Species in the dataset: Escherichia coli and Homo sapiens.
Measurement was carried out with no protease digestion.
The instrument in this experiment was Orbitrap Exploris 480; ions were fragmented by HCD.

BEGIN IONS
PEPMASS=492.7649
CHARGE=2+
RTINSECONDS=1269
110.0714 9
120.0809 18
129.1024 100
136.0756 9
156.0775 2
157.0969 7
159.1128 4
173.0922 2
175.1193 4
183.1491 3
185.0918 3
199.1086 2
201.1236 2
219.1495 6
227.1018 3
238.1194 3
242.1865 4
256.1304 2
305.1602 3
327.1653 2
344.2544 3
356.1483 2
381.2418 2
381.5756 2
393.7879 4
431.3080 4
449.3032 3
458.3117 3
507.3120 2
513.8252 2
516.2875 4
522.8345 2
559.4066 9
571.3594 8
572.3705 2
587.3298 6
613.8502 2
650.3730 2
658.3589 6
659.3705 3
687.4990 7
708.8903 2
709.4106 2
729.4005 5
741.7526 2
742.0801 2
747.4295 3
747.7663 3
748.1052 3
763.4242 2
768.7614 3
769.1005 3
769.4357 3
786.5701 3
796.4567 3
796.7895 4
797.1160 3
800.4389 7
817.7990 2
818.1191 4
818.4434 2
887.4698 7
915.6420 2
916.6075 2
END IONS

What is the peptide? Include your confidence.
PSAAAAAAAAGR
How sure: high

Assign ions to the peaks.
y(1): 175.1193
y(6): 516.2875
y(7): 587.3298
y(8): 658.3589
y(9): 729.4005
y(10): 800.4389
y(11): 887.4698
b(2): 185.0918
b(3): 256.1304
b(4): 327.1653
b(3)-H2O: 238.1194
a(2): 157.0969